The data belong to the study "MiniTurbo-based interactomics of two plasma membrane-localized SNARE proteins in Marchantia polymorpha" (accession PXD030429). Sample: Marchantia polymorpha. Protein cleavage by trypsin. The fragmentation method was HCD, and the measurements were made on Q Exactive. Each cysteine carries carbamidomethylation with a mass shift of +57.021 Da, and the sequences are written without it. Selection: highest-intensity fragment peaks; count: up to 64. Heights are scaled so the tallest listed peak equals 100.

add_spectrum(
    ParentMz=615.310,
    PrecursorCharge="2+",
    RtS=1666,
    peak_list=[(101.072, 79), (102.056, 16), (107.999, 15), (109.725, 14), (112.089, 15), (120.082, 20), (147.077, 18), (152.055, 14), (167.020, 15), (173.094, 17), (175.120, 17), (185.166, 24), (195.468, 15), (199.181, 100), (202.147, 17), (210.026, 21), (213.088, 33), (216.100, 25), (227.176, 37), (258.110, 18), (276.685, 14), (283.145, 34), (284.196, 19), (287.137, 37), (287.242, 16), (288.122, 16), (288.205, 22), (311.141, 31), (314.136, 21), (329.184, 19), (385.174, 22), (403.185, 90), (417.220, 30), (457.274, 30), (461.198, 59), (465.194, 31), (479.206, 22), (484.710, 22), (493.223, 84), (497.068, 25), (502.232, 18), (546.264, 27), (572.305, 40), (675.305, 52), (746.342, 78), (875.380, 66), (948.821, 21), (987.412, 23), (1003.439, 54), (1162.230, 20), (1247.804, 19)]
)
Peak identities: {"175.12": "y1+ +R", "417.22": "y3+ +QN", "546.26": "y4+ +E", "675.31": "y5+ +E", "746.34": "y6+ +A", "875.38": "y7+ +E", "1003.44": "y8+ +Q", "502.23": "y8++", "227.18": "b2+ +LL", "493.22": "y8-H2O++", "199.18": "a2+", "101.07": "Imm-Q", "102.06": "Imm-E"}
Peptide matches: {"LLQEAEEQNR": "99%"}
Intensity explained: 41%
Backbone bonds with an ion: 7 of 9
Protein match: DUF7725 domain-containing protein (AXG93_3986s1230, A0A176VQF2)
Location: 302-311
Species: Marchantia polymorpha
Measured neutral mass: 1228.605 Da
Order not shown by the fragments: Q8-N9